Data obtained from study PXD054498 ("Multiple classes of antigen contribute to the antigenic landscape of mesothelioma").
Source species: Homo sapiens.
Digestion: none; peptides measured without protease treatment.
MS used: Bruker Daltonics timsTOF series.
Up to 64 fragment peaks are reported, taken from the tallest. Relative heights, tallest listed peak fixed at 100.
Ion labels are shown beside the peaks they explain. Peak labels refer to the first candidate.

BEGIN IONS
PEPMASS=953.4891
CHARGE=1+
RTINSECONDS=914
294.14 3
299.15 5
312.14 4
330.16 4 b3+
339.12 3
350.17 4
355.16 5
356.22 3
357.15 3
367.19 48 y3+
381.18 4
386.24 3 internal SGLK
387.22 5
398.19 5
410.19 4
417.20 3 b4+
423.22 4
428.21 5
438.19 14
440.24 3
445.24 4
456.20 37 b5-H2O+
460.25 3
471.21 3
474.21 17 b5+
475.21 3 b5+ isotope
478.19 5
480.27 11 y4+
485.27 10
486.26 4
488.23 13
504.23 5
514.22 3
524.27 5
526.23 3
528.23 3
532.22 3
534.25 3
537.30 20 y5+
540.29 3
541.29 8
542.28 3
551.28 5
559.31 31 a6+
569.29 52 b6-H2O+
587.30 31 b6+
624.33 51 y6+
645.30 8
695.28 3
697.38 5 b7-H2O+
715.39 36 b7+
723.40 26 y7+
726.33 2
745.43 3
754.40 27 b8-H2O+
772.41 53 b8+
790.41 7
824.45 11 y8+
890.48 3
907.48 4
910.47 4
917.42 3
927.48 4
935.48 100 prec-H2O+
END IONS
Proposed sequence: ETVSGLKGY, 99%
Chemical formula: C42H68N10O15
Calculated mass: 952.4866 Da
Intensity explained: 74%
Source protein: Cleavage and polyadenylation specificity factor subunit 1 (CPSF1, Q10570)
Taxon: Homo sapiens
Precursor neutral mass: 952.482 Da
Order taken from the database: none